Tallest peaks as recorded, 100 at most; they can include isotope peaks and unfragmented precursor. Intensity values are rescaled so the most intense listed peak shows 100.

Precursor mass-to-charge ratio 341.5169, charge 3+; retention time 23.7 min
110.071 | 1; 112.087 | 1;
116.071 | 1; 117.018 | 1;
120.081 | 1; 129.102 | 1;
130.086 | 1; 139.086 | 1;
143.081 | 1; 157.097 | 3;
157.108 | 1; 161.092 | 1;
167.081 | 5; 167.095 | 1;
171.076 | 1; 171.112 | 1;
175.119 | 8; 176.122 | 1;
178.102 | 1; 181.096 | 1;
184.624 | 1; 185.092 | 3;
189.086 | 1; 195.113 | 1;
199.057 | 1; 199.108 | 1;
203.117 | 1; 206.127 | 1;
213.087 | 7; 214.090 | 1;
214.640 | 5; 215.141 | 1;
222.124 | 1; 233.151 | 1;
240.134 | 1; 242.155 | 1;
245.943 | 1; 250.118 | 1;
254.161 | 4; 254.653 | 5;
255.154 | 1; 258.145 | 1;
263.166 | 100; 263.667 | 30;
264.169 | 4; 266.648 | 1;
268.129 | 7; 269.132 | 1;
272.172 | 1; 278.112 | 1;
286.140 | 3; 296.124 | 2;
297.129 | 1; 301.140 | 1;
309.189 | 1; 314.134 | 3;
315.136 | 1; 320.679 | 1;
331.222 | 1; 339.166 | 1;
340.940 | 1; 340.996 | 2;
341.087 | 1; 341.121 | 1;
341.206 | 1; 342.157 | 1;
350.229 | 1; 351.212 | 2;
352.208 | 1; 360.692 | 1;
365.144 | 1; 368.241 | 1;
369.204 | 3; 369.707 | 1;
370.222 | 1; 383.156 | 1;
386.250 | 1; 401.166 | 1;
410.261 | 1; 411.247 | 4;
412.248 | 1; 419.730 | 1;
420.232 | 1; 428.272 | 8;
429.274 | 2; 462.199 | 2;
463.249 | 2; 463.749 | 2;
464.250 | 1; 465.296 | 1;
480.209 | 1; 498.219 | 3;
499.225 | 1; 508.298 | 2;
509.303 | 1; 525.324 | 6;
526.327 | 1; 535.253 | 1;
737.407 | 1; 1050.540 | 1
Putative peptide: PSTPDPPRR, probability 99%
Chemical formula: C43H71N15O14
Theoretical neutral mass: 1021.5305 Da
Backbone bonds with an ion: 8 of 8
Organism: Homo sapiens
Neutral mass: 1021.529 Da
Fragment ions: y1 (175.119) | y2 (331.222) | y3 (428.272) | y3++ (214.640) | y4 (525.324) | y4++ (263.166) | y5++ (320.679) | y6 (737.407) | y6++ (369.204) | y7++ (419.730) | y8++ (463.249) | b2 (185.092) | b3 (286.140) | b5 (498.219) | y1-H2O (157.108) | y3-H2O (410.261) | y3-NH3 (411.247) | y3-NH3++ (206.127) | y4-NH3 (508.298) | y4-NH3++ (254.653) | y6-NH3++ (360.692) | b2-H2O (167.081) | b3-H2O (268.129) | b5-H2O (480.209) | a2 (157.097) | a3 (258.145) | ST-CO internal (161.092) | ST-H2O internal (171.076) | TP-CO internal (171.112) | TP-H2O internal (181.096) | ST internal (189.086) | PP internal (195.113) | TP internal (199.108) | PD internal (213.087) | PR internal (254.161) | TPD-H2O internal (296.124) | TPD internal (314.134) | PPR internal (351.212) | STPD internal (401.166) | imm R-NH3 (112.087) | y1 isotope (176.122) | PD internal isotope (214.090) | y3++ isotope (215.141) | y4-NH3++ isotope (255.154) | y4++ isotope (263.667) | y4++ 2nd isotope (264.169) | b3-H2O isotope (269.132) | TPD-H2O internal isotope (297.129) | TPD internal isotope (315.136) | y6++ isotope (369.707) | y3-NH3 isotope (412.248) | y7++ isotope (420.232) | y3 isotope (429.274) | y8++ isotope (463.749) | y8++ 2nd isotope (464.250) | b5 isotope (499.225) | y4-NH3 isotope (509.303) | y4 isotope (526.327)

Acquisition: Species sampled: Homo sapiens. Precursors were fragmented using HCD.